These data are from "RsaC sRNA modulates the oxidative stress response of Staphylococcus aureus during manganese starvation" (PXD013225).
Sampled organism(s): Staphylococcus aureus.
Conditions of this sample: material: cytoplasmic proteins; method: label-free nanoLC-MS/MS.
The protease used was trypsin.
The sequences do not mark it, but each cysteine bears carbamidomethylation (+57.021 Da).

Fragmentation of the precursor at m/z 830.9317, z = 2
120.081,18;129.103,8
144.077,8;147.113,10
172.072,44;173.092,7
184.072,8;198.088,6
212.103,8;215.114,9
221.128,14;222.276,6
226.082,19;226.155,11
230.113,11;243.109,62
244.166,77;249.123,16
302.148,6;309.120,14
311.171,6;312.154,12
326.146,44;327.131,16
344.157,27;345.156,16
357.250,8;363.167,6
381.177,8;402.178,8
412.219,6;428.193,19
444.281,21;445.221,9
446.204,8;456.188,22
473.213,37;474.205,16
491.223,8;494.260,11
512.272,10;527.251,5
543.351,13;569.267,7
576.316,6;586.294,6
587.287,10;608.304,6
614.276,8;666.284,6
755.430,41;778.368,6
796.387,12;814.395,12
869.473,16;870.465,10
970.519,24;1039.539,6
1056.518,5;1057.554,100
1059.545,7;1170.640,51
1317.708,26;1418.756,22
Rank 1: NGATFISTNPDVSIPK (confidence 99%)
Mods: none
Molecular formula: C73H117N19O25
Calculated monoisotopic mass: 1659.8468 Da
Precursor mass error: +1.2 ppm
Share of listed intensity explained: 76%
Backbone bonds with an ion: 13 of 15
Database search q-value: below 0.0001
Source protein: Acid sugar phosphatase (nagD, Q99VE8)
Precursor neutral mass: 1659.849 Da
Residues the ladder does not order: N1-G2, P10-D11
Fragment ions: 1057.554 = y10, 244.166 = y2, 243.109 = b3, 1170.640 = y11, 172.072 = b2, 326.146 = b4-H2O, 755.430 = y7, 473.213 = b5-H2O, 344.157 = b4, 1317.708 = y12, 970.519 = y9, 1418.756 = y13, 444.281 = y4, 226.082 = b3-NH3, 120.081 = imm F, 869.473 = y8, 327.131 = b4-NH3, 249.123 = internal-TF, 221.128 = internal-TF-CO, 543.351 = y5, 312.154 = internal-PDV, 226.155 = y2-H2O, 230.113 = internal-GAT, 512.272 = internal-PDVSI, 147.113 = y1, 587.287 = b6-NH3, 215.114 = a3, 129.103 = y1-H2O, 357.250 = y3, 212.103 = internal-NP, 144.077 = a2, 491.223 = b5, 173.092 = internal-AT, 1039.539 = y10-H2O, 586.294 = b6-H2O